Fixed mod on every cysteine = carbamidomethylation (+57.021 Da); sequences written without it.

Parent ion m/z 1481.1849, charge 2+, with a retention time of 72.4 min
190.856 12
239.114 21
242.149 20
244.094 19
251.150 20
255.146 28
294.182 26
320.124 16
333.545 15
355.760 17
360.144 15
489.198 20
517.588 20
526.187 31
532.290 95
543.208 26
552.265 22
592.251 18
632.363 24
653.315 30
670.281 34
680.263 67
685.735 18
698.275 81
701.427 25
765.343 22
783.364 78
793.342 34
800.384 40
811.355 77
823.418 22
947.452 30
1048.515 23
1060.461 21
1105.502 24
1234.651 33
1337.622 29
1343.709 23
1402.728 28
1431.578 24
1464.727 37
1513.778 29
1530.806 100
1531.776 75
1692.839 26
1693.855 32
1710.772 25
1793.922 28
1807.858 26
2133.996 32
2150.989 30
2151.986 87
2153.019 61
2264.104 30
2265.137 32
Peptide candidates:
  ATN(deam)GDTHLGGEDFDNRLVTFFTEEFK (high)
Formula: C131H189N33O46
Protein: Heat shock 70 kDa protein (LMXM_28_2770, E9B099)
Precursor neutral mass: 2960.355 Da
Assigned peaks:
y2: 294.182
y4: 552.265
y5: 653.315
y6: 800.384
y7: 947.452
y8: 1048.515
y12: 1530.806
y13++: 823.418
y18: 2150.989
y19: 2264.104
y23++: 1337.622
b7: 698.275
b8: 811.355
b14: 1431.578
y6-NH3: 783.364
y12-NH3: 1513.778
y18-NH3: 2133.996
b6-H2O: 543.208
b7-H2O: 680.263
b8-H2O: 793.342
a7: 670.281
int TH: 239.114
int GGE: 244.094
int HL: 251.150

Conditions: Biological source: Leishmania mexicana MHOM/GT/2001/U1103. Sample details: strain: MHOM/GT/2001/U1103 Cas9 T7; material: flagellar skeletons (axonemes) of promastigotes; genotype: parental (Cas9 T7); extract: detergent- and salt-insoluble flagellar skeleton fraction. The proteins had been digested by trypsin. Instrument: Q Exactive (fragmentation by HCD).